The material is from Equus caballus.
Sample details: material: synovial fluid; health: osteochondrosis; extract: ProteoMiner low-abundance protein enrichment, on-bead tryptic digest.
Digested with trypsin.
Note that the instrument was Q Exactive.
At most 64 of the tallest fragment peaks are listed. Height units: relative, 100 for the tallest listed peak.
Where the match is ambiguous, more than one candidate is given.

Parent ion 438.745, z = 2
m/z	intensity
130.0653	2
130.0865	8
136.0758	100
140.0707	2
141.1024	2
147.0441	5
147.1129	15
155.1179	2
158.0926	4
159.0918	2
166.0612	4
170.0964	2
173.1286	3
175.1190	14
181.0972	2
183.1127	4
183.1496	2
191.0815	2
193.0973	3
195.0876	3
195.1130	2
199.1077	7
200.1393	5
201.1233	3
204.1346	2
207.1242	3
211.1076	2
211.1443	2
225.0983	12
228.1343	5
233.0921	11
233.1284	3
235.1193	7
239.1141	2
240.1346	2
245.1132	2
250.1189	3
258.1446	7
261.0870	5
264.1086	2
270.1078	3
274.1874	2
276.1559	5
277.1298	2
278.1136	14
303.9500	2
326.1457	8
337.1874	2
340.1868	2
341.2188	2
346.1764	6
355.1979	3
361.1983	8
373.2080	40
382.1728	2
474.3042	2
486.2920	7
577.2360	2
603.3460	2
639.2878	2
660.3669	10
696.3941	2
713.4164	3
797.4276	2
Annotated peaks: [(130.0865, "y1-NH3"), (136.0758, "immonium Y"), (147.1129, "y1"), (183.1496, "internal LP-CO"), (200.1393, "internal NI-CO"), (211.1443, "internal LP"), (228.1343, "internal NI"), (250.1189, "a2"), (258.1446, "y2-H2O"), (261.0870, "b2-NH3"), (276.1559, "y2"), (278.1136, "b2"), (340.1868, "internal LPE"), (341.2188, "internal NIL"), (355.1979, "y3-H2O"), (373.2080, "y3"), (486.2920, "y4"), (696.3941, "y6-NH3"), (713.4164, "y6")]
Best hit: YNILPEK
Confidence: 50%
Also possible: YNLLPEK (prob. 50%)